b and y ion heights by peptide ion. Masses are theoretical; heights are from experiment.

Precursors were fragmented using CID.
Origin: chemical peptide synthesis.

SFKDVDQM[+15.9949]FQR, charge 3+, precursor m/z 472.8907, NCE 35
152.092:2 <y(2)²⁺>
175.119:165 <y(1)>
225.627:57 <y(3)²⁺>
235.108:258 <b(2)>
289.153:8 <b(5)²⁺>
299.144:157 <y(4)²⁺>
303.178:246 <y(2)>
346.666:160 <b(6)²⁺>
363.174:388 <y(5)²⁺>
363.203:388 <b(3)>
410.695:265 <b(7)²⁺>
420.687:181 <y(6)²⁺>
450.246:826 <y(3)>
478.230:18 <b(4)>
484.213:226 <b(8)²⁺>
527.735:85 <y(8)²⁺>
557.747:86 <b(9)²⁺>
577.298:143 <b(5)>
591.782:999 <y(9)²⁺>
597.281:367 <y(4)>
621.777:117 <b(10)²⁺>
665.316:47 <y(10)²⁺>
692.325:288 <b(6)>
725.340:33 <y(5)>
820.384:101 <b(7)>
840.367:14 <y(6)>
967.419:22 <b(8)>
1054.462:1 <y(8)>
1114.487:5 <b(9)>

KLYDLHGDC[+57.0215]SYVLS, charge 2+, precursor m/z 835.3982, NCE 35
242.186:1 <b(2)>
318.202:4 <y(3)>
405.250:6 <b(3)>
481.266:2 <y(4)>
519.221:1 <y(9)²⁺>
520.277:43 <b(4)>
551.753:1 <b(9)²⁺>
568.298:1 <y(5)>
595.269:3 <b(10)²⁺>
633.277:28 <y(11)²⁺>
633.361:28 <b(5)>
676.801:122 <b(11)²⁺>
714.809:1 <y(12)²⁺>
726.335:678 <b(12)²⁺>
728.328:18 <y(6)>
770.420:61 <b(6)>
771.351:17 <y(13)²⁺>
782.877:999 <b(13)²⁺>
827.441:6 <b(7)>
843.355:1 <y(7)>
900.377:11 <y(8)>
942.468:38 <b(8)>
1037.436:29 <y(9)>
1102.499:10 <b(9)>
1150.520:43 <y(10)>
1189.531:9 <b(10)>
1265.547:8 <y(11)>
1352.594:35 <b(11)>
1428.610:9 <y(12)>
1451.662:23 <b(12)>
1541.694:6 <y(13)>
1564.746:1 <b(13)>

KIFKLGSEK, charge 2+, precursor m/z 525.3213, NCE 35
147.113:1 <y(1)>
242.186:69 <b(2)>
259.178:6 <b(4)²⁺>
267.150:1 <y(5)²⁺>
276.155:51 <y(2)>
315.721:1 <b(5)²⁺>
331.198:6 <y(6)²⁺>
344.231:3 <b(6)²⁺>
363.187:32 <y(3)>
389.255:46 <b(3)>
404.732:48 <y(7)²⁺>
420.209:153 <y(4)>
452.269:33 <b(8)²⁺>
461.274:355 <y(8)²⁺>
533.293:156 <y(5)>
630.434:63 <b(5)>
661.388:166 <y(6)>
687.455:23 <b(6)>
774.487:41 <b(7)>
808.456:999 <y(7)>
903.530:222 <b(8)>
921.540:649 <y(8)>

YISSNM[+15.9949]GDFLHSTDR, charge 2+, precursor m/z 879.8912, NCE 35
277.155:15 <b(2)>
290.146:9 <y(2)>
364.187:14 <b(3)>
391.194:68 <y(3)>
438.222:3 <y(7)²⁺>
451.219:9 <b(4)>
478.226:355 <y(4)>
495.736:2 <y(8)²⁺>
524.246:19 <y(9)²⁺>
565.262:23 <b(5)>
597.764:57 <y(10)²⁺>
615.284:500 <y(5)>
641.282:5 <b(11)²⁺>
654.786:70 <y(11)²⁺>
684.798:19 <b(12)²⁺>
698.302:181 <y(12)²⁺>
712.297:53 <b(6)>
728.369:147 <y(6)>
741.818:999 <y(13)²⁺>
792.835:9 <b(14)²⁺>
798.360:77 <y(14)²⁺>
875.437:145 <y(7)>
884.345:11 <b(8)>
990.464:57 <y(8)>
1031.414:29 <b(9)>
1047.485:241 <y(9)>
1144.498:70 <b(10)>
1194.521:88 <y(10)>
1281.557:236 <b(11)>
1308.564:70 <y(11)>
1368.589:59 <b(12)>
1395.596:61 <y(12)>
1469.637:12 <b(13)>
1482.628:104 <y(13)>
1584.663:65 <b(14)>

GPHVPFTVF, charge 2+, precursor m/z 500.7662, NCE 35
155.081:2 <b(2)>
166.086:147 <y(1)>
196.108:1 <b(4)²⁺>
265.155:73 <y(2)>
292.140:5 <b(3)>
318.169:4 <b(6)²⁺>
366.202:16 <y(3)>
368.692:53 <b(7)²⁺>
391.209:84 <b(4)>
418.227:999 <b(8)²⁺>
472.255:15 <y(8)²⁺>
488.262:14 <b(5)>
513.271:3 <y(4)>
610.324:95 <y(5)>
635.330:46 <b(6)>
709.392:5 <y(6)>
736.378:169 <b(7)>
835.446:369 <b(8)>
846.451:1 <y(7)>

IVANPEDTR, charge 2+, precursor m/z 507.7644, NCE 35
175.119:6 <y(1)>
213.160:314 <b(2)>
260.622:1 <y(4)²⁺>
276.167:160 <y(2)>
284.197:82 <b(3)>
309.148:56 <y(5)²⁺>
366.170:18 <y(6)²⁺>
391.194:19 <y(3)>
398.240:214 <b(4)>
401.688:52 <y(7)²⁺>
451.222:34 <y(8)²⁺>
495.293:6 <b(5)>
520.236:13 <y(4)>
617.289:601 <y(5)>
624.335:6 <b(6)>
731.332:225 <y(6)>
739.362:142 <b(7)>
802.369:999 <y(7)>
840.410:4 <b(8)>
901.437:28 <y(8)>

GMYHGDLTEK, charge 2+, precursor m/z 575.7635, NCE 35
189.069:29 <b(2)>
276.155:48 <y(2)>
303.161:4 <y(5)²⁺>
331.124:8 <b(6)²⁺>
352.133:23 <b(3)>
377.203:90 <y(3)>
400.201:658 <y(7)²⁺>
438.189:22 <b(8)²⁺>
481.733:999 <y(8)²⁺>
489.191:246 <b(4)>
490.287:431 <y(4)>
502.711:41 <b(9)²⁺>
546.213:104 <b(5)>
547.253:166 <y(9)²⁺>
605.314:96 <y(5)>
661.240:306 <b(6)>
662.336:956 <y(6)>
774.324:107 <b(7)>
799.394:498 <y(7)>
875.372:90 <b(8)>
962.458:205 <y(8)>
1004.414:264 <b(9)>

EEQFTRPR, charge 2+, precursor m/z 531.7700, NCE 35
175.119:80 <y(1)>
259.092:31 <b(2)>
265.164:21 <y(4)²⁺>
272.172:342 <y(2)>
338.698:59 <y(5)²⁺>
387.151:56 <b(3)>
396.188:12 <b(6)²⁺>
402.727:851 <y(6)²⁺>
428.273:41 <y(3)>
444.714:5 <b(7)²⁺>
467.249:999 <y(7)²⁺>
635.267:16 <b(5)>
676.389:100 <y(5)>
791.368:235 <b(6)>
804.448:46 <y(6)>
888.421:83 <b(7)>
933.490:5 <y(7)>

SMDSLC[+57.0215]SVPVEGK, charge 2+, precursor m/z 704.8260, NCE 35
204.134:15 <y(2)>
219.080:7 <b(2)>
333.177:46 <y(3)>
334.107:33 <b(3)>
358.203:3 <y(7)²⁺>
421.139:21 <b(4)>
432.245:13 <y(4)>
438.218:5 <y(8)²⁺>
494.760:13 <y(9)²⁺>
529.298:999 <y(5)>
534.223:69 <b(5)>
538.276:3 <y(10)²⁺>
595.790:42 <y(11)²⁺>
628.366:92 <y(6)>
661.310:10 <y(12)²⁺>
694.253:47 <b(6)>
715.398:154 <y(7)>
781.286:32 <b(7)>
875.429:403 <y(8)>
880.354:258 <b(8)>
977.407:6 <b(9)>
988.513:54 <y(9)>
1075.545:62 <y(10)>
1076.475:65 <b(10)>
1190.572:80 <y(11)>
1205.518:68 <b(11)>
1262.539:7 <b(12)>

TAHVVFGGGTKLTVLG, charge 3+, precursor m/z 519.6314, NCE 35
173.092:14 <b(2)>
189.123:103 <y(2)>
205.113:10 <b(4)²⁺>
288.192:26 <y(3)>
310.151:15 <b(3)>
328.182:8 <b(6)²⁺>
385.203:24 <b(8)²⁺>
389.239:49 <y(4)>
394.747:14 <y(8)²⁺>
409.219:16 <b(4)>
413.714:18 <b(9)²⁺>
423.258:41 <y(9)²⁺>
464.238:53 <b(10)²⁺>
502.324:296 <y(5)>
508.288:106 <b(5)>
525.303:5 <y(11)²⁺>
528.285:10 <b(11)²⁺>
574.837:23 <y(12)²⁺>
584.827:75 <b(12)²⁺>
624.372:40 <y(13)²⁺>
630.419:51 <y(6)>
635.351:224 <b(13)²⁺>
655.356:63 <b(6)>
684.885:999 <b(14)²⁺>
692.901:25 <y(14)²⁺>
712.378:67 <b(7)>
728.420:22 <y(15)²⁺>
731.466:20 <y(7)>
741.427:184 <b(15)²⁺>
769.399:15 <b(8)>
788.488:13 <y(8)>
826.421:11 <b(9)>
845.509:4 <y(9)>
902.531:5 <y(10)>
927.468:6 <b(10)>
1055.563:5 <b(11)>
1168.647:1 <b(12)>
1269.695:3 <b(13)>

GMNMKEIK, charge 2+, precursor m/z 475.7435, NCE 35
147.113:169 <y(1)>
189.069:26 <b(2)>
259.171:44 <y(4)²⁺>
260.197:676 <y(2)>
281.627:6 <b(5)²⁺>
303.112:115 <b(3)>
346.149:233 <b(6)²⁺>
381.713:371 <y(6)²⁺>
389.239:143 <y(3)>
402.691:140 <b(7)²⁺>
434.153:272 <b(4)>
447.233:407 <y(7)²⁺>
517.334:82 <y(4)>
562.248:135 <b(5)>
648.375:156 <y(5)>
691.290:999 <b(6)>
762.418:294 <y(6)>
804.374:350 <b(7)>

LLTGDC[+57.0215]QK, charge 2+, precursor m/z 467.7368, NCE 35
147.113:7 <y(1)>
227.175:262 <b(2)>
275.171:10 <y(2)>
275.618:10 <y(4)²⁺>
304.129:4 <y(5)²⁺>
328.223:82 <b(3)>
354.653:91 <y(6)²⁺>
385.245:18 <b(4)>
411.195:25 <y(7)²⁺>
435.202:104 <y(3)>
500.271:34 <b(5)>
550.229:54 <y(4)>
607.250:140 <y(5)>
660.302:10 <b(6)>
708.298:999 <y(6)>
788.361:20 <b(7)>
821.382:16 <y(7)>

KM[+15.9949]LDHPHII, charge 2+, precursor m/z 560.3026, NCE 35
240.152:19 <y(4)²⁺>
245.186:41 <y(2)>
321.157:8 <b(5)²⁺>
366.195:60 <y(6)²⁺>
382.245:57 <y(3)>
389.222:17 <b(3)>
422.737:13 <y(7)²⁺>
438.213:278 <b(7)²⁺>
479.298:208 <y(4)>
494.755:999 <b(8)²⁺>
496.255:306 <y(8)²⁺>
504.249:229 <b(4)>
616.357:102 <y(5)>
641.308:191 <b(5)>
731.383:21 <y(6)>
738.360:5 <b(6)>
844.468:55 <y(7)>
875.419:19 <b(7)>
988.503:29 <b(8)>
991.503:32 <y(8)>

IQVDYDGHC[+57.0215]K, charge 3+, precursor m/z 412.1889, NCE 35
147.113:3 <y(1)>
222.605:11 <y(3)²⁺>
242.150:227 <b(2)>
251.116:106 <y(4)²⁺>
307.143:27 <y(2)>
308.629:14 <y(5)²⁺>
341.218:25 <b(3)>
390.161:219 <y(6)²⁺>
444.202:7 <y(3)>
447.674:135 <y(7)²⁺>
456.245:43 <b(4)>
464.712:6 <b(8)²⁺>
497.208:999 <y(8)²⁺>
501.224:34 <y(4)>
544.727:9 <b(9)²⁺>
561.238:235 <y(9)²⁺>
616.251:21 <y(5)>
619.309:11 <b(5)>
734.336:19 <b(6)>
779.314:22 <y(6)>
791.357:1 <b(7)>
894.341:11 <y(7)>